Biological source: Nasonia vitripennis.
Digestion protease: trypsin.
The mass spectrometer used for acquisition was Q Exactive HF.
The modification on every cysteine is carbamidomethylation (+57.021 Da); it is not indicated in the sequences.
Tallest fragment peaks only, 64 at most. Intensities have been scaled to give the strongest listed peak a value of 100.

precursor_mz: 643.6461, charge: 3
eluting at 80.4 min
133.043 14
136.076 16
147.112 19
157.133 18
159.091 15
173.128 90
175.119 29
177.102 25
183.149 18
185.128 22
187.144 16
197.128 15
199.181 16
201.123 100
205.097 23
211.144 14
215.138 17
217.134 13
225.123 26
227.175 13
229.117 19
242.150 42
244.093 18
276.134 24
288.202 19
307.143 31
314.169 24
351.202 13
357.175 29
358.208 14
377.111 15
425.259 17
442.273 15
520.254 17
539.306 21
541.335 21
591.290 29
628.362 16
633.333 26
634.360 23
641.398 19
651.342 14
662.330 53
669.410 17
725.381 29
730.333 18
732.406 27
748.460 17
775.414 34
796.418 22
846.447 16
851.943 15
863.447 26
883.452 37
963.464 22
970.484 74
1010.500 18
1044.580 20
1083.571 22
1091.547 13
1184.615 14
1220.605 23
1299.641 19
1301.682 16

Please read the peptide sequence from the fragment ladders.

The uncharged mass of the precursor at m/z 643.6461 (3+) is 1927.916 Da.

From the C-terminus, the y series, with water plus one proton (19.018) as its origin:
y1 175.119: +156.101 = R
y2 288.202: +113.083 = L/I
y3 425.259: +137.057 = H
y4 539.306: +114.047 = N
y5 725.381: +186.075 = W
y6 796.418: +71.037 = A
y7 883.452: +87.034 = S
y8 970.484: +87.032 = S
y9 1083.571: +113.087 = L/I
y10 1184.615: +101.044 = T
y11 1299.641: +115.026 = D
From the last y ion to the intact peptide (MH+): 629.28 = an unresolved gap

For the b series, read from the N-terminus and start from a proton (1.007):
b2 242.150: +241.143 = a gap (could be L/I + Q, in either order)
b3 357.175: +115.025 = D

Across the two ladders, b 357.175 to the complement of y 1299.641: 273.12 = a gap (could be C(+57.02) + L/I, or S + W, in either order)

Partial sequence: <241.143>D<273.12>DTLSSAWNHLR. L stands for leucine or isoleucine, which have the same mass.

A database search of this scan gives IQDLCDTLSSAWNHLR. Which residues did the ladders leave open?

IQ weighs 241.143, for the gap of 241.143.
LC[Carbamidomethyl] weighs 273.115, for the gap of 273.12.
Its calculated mass is 1927.921 Da, and the precursor gives 1927.916.

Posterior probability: 0.99
Explained peaks: imm C(cam) (133.043); imm W (159.091); y1 (175.119); b2-NH3 (225.123); b2 (242.150); y2 (288.202); b3 (357.175); internal-CDT (377.111); y3 (425.259); y4 (539.306); y5 (725.381); y12++ (730.333); y6 (796.418); y7 (883.452); y8 (970.484); y9 (1083.571); y10 (1184.615); y11 (1299.641)
Likely co-fragmented peptide: GFAFMVFQNPK (2+, m/z 643.33): y1 (147.112); b2 (205.097); b3 (276.134); y3 (358.208); y5 (633.333); y6 (732.406); y7 (863.447)